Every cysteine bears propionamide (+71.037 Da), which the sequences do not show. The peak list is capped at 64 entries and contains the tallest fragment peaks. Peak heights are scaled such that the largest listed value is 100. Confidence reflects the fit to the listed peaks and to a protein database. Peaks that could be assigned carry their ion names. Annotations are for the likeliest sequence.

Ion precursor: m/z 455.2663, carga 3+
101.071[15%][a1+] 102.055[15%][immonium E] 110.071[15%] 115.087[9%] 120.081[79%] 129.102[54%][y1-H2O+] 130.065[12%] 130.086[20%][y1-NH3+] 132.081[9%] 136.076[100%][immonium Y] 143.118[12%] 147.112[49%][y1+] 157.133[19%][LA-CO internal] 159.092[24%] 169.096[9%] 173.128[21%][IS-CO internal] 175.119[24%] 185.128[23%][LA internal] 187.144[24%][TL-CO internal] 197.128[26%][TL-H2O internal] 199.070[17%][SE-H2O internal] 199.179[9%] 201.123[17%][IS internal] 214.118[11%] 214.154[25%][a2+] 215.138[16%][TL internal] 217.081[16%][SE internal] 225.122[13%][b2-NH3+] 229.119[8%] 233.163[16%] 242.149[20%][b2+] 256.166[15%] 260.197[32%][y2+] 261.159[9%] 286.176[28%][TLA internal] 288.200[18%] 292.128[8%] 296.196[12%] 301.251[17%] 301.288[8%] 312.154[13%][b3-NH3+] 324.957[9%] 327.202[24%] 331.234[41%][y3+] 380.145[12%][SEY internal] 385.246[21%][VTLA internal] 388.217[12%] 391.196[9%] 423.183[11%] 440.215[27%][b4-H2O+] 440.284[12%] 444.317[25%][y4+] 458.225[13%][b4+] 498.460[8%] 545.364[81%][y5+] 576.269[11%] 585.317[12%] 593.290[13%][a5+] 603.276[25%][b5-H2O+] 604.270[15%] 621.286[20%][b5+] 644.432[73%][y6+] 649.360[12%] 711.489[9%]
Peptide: QISEYVVTLALK 99%
PTMs: none
Theoretical neutral mass: 1362.7759 Da
Explained intensity: 66%
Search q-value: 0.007
Stretches of unproven order: Q1-I2, S3-E4

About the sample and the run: Viral lysates: SDS lysis, SDS-PAGE and in-gel trypsin digestion, 60 min gradient. Cells: SDS lysis, bead beating and sonication, S-Trap in-solution trypsin digestion, 120 min gradient. Nano-LC-MS/MS on Q Exactive Plus or HF, positive mode, data-dependent HCD. Sample details: method: Q Exactive HF. Digestion enzyme: trypsin. Method used for fragmentation: HCD.